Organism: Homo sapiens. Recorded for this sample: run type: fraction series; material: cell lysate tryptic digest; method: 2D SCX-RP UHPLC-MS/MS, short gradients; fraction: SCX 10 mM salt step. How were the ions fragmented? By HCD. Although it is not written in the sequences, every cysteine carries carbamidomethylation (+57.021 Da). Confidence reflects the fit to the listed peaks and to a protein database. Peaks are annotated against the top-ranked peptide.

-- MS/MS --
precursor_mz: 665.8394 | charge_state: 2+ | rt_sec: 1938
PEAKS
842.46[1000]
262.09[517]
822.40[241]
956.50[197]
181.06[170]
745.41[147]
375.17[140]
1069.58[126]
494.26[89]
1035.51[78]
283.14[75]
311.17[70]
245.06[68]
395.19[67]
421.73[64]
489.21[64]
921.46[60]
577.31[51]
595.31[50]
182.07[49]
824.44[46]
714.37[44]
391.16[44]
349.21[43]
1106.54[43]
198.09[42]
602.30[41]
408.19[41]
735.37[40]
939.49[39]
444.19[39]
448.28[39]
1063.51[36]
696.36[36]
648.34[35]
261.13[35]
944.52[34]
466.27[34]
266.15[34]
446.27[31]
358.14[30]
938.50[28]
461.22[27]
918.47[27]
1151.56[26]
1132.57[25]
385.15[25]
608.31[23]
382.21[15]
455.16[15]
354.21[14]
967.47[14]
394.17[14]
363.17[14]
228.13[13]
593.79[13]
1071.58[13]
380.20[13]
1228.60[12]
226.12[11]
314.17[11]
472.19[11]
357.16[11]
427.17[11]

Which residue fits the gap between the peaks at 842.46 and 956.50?
Taking the difference yields 114.04, in agreement with asparagine (N), residue mass 114.04.

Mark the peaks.
198.09 = b2-CH4SO | 228.13 = int. LN | 245.06 = b2-NH3 | 261.13 = int. M[Oxidation]L | 262.09 = b2 | 266.15 = int. PPA | 311.17 = b3-CH4SO | 349.21 = y3 | 357.16 = b3-H2O | 358.14 = b3-NH3 | 375.17 = b3 | 380.20 = int. NPPA | 395.19 = int. PPAE | 421.73 = y8 2+ | 448.28 = y4 | 461.22 = a4 | 472.19 = b4-NH3 | 489.21 = b4 | 494.26 = int. PPAEV | 595.31 = int. PPAEVT | 745.41 = y7 | 824.44 = y8-H2O | 842.46 = y8 | 918.47 = b9-CH4SO | 938.50 = y9-H2O | 939.49 = y9-NH3 | 956.50 = y9 | 1069.58 = y10

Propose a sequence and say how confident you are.
NM[Oxidation]LNPPAEVTTK
P(correct): 0.99
Runners-up: n/a